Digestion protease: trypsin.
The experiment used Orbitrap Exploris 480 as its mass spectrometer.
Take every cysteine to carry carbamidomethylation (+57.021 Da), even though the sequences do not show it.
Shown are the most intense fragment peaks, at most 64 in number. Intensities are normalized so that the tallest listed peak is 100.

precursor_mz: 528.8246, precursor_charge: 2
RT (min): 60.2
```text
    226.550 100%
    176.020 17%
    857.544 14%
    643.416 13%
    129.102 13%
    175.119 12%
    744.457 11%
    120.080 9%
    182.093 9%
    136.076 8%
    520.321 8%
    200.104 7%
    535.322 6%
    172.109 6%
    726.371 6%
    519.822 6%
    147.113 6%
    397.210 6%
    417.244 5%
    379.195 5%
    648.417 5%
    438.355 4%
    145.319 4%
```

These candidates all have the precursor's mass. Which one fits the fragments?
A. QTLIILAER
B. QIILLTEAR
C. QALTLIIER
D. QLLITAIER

C, which is QALTLIIER.

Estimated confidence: firm, 99%
Peak labels:
a(2)	172.109
y(1)	175.119
b(2)-H2O	182.093
b(2)	200.104
b(4)-NH3	397.210
y(3)	417.244
precursor-H2O²⁺	519.822
precursor-NH3²⁺	520.321
y(5)	643.416
y(6)	744.457
y(7)	857.544